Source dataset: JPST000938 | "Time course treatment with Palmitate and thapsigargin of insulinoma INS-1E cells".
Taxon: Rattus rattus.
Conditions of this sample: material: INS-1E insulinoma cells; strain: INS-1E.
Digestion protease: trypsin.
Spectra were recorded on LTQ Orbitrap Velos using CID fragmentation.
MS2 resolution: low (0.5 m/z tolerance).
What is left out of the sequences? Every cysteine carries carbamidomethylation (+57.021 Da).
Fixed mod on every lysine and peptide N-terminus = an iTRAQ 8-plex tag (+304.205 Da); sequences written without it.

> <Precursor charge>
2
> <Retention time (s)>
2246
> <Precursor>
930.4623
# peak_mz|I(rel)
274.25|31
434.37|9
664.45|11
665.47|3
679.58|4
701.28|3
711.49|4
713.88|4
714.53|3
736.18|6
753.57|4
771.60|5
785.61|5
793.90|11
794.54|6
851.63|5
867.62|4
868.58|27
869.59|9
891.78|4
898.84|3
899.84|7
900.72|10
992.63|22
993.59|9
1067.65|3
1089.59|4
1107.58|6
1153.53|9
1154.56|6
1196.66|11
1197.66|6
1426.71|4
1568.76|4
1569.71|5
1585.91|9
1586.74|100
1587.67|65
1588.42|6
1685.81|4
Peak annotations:
y2 +VR	274.25
y6	664.45
y9 +AQE	992.63
y10 +D	1107.58
y12 +YR	1426.71
y12^2+	713.88
b1 +E	434.37
b3 +YR	753.57
b4 +D	868.58
b6 +AQ	1067.65
b7 +E	1196.66
b11	1586.74
b11^2+	793.90
b12 +V	1685.81
y10-H2O	1089.59
b4-NH3	851.63
b11-H2O	1568.76
b11-NH3	1569.71
y6 13C	665.47
b4 13C	869.59
y9 13C	993.59
b7 13C	1197.66
b11 13C	1587.67
Shortlist:
- EYRDAQEFGADVR - 99%
Modifications: only the fixed ones; Share of listed intensity explained: 79%; Bond coverage: 7 of 12; Measured neutral mass: 1858.910 Da; Order not fixed by the main ion series: Y2-R3, A5-Q6, F8-D11